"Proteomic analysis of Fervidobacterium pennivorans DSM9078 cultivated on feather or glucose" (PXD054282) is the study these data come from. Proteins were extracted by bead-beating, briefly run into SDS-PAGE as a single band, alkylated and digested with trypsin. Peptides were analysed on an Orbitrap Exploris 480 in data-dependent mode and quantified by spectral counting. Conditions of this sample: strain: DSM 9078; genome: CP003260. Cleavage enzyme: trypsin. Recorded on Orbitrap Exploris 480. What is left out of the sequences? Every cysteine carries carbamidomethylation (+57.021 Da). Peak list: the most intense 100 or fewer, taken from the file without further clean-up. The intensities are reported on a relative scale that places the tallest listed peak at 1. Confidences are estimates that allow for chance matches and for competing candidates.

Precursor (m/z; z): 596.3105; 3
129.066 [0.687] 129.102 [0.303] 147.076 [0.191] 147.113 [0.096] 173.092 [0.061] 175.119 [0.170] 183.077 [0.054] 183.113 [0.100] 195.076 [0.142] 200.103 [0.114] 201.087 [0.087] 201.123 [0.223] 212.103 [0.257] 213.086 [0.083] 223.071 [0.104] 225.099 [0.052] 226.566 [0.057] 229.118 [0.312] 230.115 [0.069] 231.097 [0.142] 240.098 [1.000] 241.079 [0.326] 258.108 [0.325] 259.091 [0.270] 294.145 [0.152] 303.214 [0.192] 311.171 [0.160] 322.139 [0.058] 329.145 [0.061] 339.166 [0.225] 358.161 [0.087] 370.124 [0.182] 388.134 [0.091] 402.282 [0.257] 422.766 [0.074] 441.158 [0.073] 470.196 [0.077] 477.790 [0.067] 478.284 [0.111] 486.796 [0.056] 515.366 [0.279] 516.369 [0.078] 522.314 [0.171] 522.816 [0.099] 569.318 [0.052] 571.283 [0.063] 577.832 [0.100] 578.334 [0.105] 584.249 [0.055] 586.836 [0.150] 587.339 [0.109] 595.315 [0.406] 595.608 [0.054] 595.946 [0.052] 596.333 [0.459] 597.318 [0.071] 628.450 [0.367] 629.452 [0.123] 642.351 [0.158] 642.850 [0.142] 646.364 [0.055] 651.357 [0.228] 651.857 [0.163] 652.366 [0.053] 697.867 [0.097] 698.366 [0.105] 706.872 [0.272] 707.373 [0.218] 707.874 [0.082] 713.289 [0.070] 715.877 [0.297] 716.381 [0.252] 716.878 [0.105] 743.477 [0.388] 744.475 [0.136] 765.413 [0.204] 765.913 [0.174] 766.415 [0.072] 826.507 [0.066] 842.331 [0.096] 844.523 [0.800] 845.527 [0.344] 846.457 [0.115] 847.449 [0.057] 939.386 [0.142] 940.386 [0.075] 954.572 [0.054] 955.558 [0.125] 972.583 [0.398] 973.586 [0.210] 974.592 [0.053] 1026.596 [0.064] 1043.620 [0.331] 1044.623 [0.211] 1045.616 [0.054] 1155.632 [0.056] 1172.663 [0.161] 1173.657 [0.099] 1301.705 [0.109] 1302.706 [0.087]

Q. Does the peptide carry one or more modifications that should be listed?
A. No, nothing to report.

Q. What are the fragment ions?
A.
| m/z | ion |
|---|---|
| 147.113 | y1 +K |
| 303.214 | y2 +R |
| 402.282 | y3 +V |
| 515.366 | y4 +I |
| 628.450 | y5 +L |
| 743.477 | y6 +D |
| 844.523 | y7 +T |
| 422.766 | y7^2 |
| 972.583 | y8 +Q |
| 486.796 | y8^2 |
| 1043.620 | y9 +A |
| 522.314 | y9^2 |
| 1172.663 | y10 +E |
| 586.836 | y10^2 |
| 1301.705 | y11 +E |
| 651.357 | y11^2 |
| 715.877 | y12^2 +E |
| 765.413 | y13^2 +V |
| 258.108 | b2 +EQ |
| 129.102 | y1-H2O |
| 826.507 | y7-H2O |
| 954.572 | y8-H2O |
| 955.558 | y8-NH3 |
| 477.790 | y8-H2O^2 |
| 478.284 | y8-NH3^2 |
| 1026.596 | y9-NH3 |
| 1155.632 | y10-NH3 |
| 577.832 | y10-H2O^2 |
| 642.351 | y11-H2O^2 |
| 706.872 | y12-H2O^2 |
| 240.098 | b2-H2O |
| 241.079 | b2-NH3 |
| 339.166 | b3-H2O |
| 230.115 | a2 |
| 173.092 | internal EA-CO |
| 183.077 | internal EA-H2O |
| 200.103 | internal AQ |
| 201.087 | internal EA |
| 201.123 | internal VE-CO |
| 229.118 | internal VE |
| 231.097 | internal EE-CO |
| 259.091 | internal EE |
| 329.145 | internal EAQ |
| 358.161 | internal VEE |
| 370.124 | internal EEE-H2O |
| 388.134 | internal EEE |
| 516.369 | y4 13C |
| 522.816 | y9^2 13C |
| 578.334 | y10-H2O^2 13C |
| 587.339 | y10^2 13C |
| 629.452 | y5 13C |
| 642.850 | y11-H2O^2 13C |
| 651.857 | y11^2 13C |
| 707.373 | y12-H2O^2 13C |
| 707.874 | y12-H2O^2 13C2 |
| 716.381 | y12^2 13C |
| 716.878 | y12^2 13C2 |
| 744.475 | y6 13C |
| 765.913 | y13^2 13C |
| 766.415 | y13^2 13C2 |
| 845.527 | y7 13C |
| 973.586 | y8 13C |
| 974.592 | y8 13C2 |
| 1044.623 | y9 13C |
| 1173.657 | y10 13C |
| 1302.706 | y11 13C |

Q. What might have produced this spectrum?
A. EQVEEEAQTDLIVRK, secure

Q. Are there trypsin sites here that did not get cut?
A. The chain stayed uncut after R14, which makes 1.

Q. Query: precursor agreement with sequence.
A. theoretical_mz=596.3109; error=-0.7 ppm.

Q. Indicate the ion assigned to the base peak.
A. m/z 240.098 is identified as b2-H2O, representing the first 2 residues (EQ), charge 1+ after loss of water.